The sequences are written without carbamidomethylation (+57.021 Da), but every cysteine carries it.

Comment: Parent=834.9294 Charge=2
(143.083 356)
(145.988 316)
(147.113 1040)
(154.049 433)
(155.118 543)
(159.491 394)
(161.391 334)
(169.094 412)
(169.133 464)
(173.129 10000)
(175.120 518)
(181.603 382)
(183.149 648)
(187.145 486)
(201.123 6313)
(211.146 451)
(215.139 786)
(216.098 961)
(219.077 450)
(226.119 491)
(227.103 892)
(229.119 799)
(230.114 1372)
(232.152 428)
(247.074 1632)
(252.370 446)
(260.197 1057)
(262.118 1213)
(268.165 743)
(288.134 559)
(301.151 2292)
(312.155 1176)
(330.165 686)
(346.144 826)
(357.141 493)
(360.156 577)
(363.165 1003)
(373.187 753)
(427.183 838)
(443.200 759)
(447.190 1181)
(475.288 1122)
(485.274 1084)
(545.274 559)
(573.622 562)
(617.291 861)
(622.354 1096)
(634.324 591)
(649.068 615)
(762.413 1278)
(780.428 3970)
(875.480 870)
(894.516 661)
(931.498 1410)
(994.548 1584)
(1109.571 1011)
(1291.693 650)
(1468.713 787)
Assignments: 147.113 is y1, 260.197 is y2, 475.288 is y4, 622.354 is y5, 780.428 is y7, 994.548 is y9, 1109.571 is y10, 1468.713 is y13, 201.123 is b2, 447.190 is b4, 762.413 is y7-H2O, 173.129 is a2, 187.145 is internal TI-CO, 215.139 is internal TI, 216.098 is internal NT, 229.119 is internal DI, 247.074 is internal MD, 262.118 is internal FN, 312.155 is internal IDT-H2O, 330.165 is internal IDT, 346.144 is internal VMD, 360.156 is internal MDI, 363.165 is internal TFN
Peptide call: TVMDIDTIGTFNTLK
Reliability: very strong, 99%
Not ruled out: none close
Modified residues: none
Elemental formula: C73H121N17O25S
Backbone bonds with an ion: 9 of 14
Source protein: 2,4-dienoyl-CoA reductase [(3E)-enoyl-CoA-producing] (MMYC01_202210, A0A175WDL3)
Position in protein: 126-140
Protein's organism: Madurella mycetomatis
Neutral mass: 1667.844 Da

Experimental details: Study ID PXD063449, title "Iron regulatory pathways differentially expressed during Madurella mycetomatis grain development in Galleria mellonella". The sample was obtained from Madurella mycetomatis. Recorded for this sample: strain: MM55; material: mycelia; treatment: iron limitation; time: 7 days; medium: iron-deplete yeast nitrogen base with glucose and glutamine, pH 6.5; extract: SDS lysate, FASP tryptic digest. The enzyme used for digestion was trypsin. Fragment spectra were generated by HCD and measured on Q Exactive.